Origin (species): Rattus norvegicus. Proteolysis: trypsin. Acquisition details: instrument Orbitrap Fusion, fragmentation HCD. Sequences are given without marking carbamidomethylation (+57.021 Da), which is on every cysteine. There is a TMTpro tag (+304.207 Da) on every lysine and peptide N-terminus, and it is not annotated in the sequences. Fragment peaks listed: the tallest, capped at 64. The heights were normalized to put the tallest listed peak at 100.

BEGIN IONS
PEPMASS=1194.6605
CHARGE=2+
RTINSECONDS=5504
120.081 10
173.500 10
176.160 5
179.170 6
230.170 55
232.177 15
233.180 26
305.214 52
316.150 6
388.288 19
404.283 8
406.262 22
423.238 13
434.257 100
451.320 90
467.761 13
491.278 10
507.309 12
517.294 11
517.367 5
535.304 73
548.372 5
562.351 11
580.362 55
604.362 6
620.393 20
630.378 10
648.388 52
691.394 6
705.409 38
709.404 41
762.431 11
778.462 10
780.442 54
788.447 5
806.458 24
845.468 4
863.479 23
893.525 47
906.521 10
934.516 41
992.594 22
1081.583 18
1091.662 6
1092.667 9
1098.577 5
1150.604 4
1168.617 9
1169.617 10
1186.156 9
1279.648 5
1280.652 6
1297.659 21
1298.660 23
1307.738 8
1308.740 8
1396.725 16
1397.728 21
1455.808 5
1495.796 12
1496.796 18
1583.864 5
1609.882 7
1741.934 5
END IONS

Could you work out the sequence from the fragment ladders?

The neutral mass of the precursor (m/z 1194.6605, 2+) is 2387.306 Da.

y ions in order from the C-terminus, measured from water plus a proton (19.018):
y1 451.320: +432.302 = K(+304.21)
y2 580.362: +129.042 = E
y3 709.404: +129.042 = E
y4 780.442: +71.038 = A
y5 893.525: +113.083 = L/I
y6 992.594: +99.069 = V
y7 1091.662: +99.068 = V
y9 1307.738: +216.076 = tentatively D + T, or E + S, order unknown
Remaining mass between the last y ion and MH+: 1080.58 = unidentified residues

b fragments, read from the N-terminus, starting with one proton (1.007):
b1 434.257: +433.250 = E with the terminal +304.21
b2 535.304: +101.047 = T
b3 648.388: +113.084 = L/I
b4 705.409: +57.021 = G
b5 806.458: +101.049 = T
b6 863.479: +57.021 = G
b7 934.516: +71.037 = A
b8 1081.583: +147.067 = F
b9 1168.617: +87.034 = S
b10 1297.659: +129.042 = E
b11 1396.725: +99.066 = V
b12 1495.796: +99.071 = V

The assignment is ETLGTGAFSEVVLAEEK, and calculation gives its mass as 2387.308 Da. Telling L from I takes more than these masses.

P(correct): 99%
Assigned peaks: Imm-F 120.08 | cleaved tag 305.21 | int SEV 316.15 | a1 406.26 | b1 434.26 | y1 451.32 | a2 507.31 | b2-H2O 517.29 | b2 535.30 | y2-H2O 562.35 | y2 580.36 | a3 620.39 | b3-H2O 630.38 | b3 648.39 | y3-H2O 691.39 | b4 705.41 | y3 709.40 | y4-H2O 762.43 | a5 778.46 | y4 780.44 | b5-H2O 788.45 | b5 806.46 | b6-H2O 845.47 | b6 863.48 | y5 893.53 | a7 906.52 | b7 934.52 | y6 992.59 | b8 1081.58 | y7 1091.66 | b9-H2O 1150.60 | b9 1168.62 | b9 isotope 1169.62 | prec-NH3^2+ 1186.16 | b10-H2O 1279.65 | b10-H2O isotope 1280.65 | b10 1297.66 | b10 isotope 1298.66 | y9 1307.74 | y9 isotope 1308.74 | b11 1396.73 | b11 isotope 1397.73 | b12 1495.80 | b12 isotope 1496.80